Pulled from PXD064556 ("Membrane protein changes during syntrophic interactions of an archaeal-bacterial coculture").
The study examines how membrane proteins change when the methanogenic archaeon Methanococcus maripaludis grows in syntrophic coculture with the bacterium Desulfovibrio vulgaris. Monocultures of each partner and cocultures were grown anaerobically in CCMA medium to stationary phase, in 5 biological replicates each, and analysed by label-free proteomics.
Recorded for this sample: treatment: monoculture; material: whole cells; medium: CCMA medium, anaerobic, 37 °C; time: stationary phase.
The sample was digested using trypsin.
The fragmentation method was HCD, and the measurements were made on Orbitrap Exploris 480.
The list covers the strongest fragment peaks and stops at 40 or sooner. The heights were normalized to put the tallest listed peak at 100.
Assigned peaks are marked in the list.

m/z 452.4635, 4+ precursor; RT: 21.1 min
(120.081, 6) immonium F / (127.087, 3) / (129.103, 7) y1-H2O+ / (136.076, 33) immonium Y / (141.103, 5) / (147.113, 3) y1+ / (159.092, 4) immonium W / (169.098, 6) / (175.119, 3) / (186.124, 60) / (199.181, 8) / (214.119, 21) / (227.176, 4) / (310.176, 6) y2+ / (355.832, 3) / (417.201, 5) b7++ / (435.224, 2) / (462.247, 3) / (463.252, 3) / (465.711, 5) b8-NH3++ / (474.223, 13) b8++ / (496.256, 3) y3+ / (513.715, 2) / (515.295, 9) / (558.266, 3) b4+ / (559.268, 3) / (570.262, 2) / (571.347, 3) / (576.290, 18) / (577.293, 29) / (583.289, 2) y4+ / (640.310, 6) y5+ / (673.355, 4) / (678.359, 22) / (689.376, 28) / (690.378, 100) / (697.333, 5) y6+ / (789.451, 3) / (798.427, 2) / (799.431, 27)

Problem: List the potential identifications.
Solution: {"KYEHFAGNYGGSWYK": "near certain, 99%"}

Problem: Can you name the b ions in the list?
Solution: b4, b7 and b8.

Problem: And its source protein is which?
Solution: Hydroxylamine reductase (hcp, Q6LZA9, Methanococcus maripaludis), residues 278 to 292.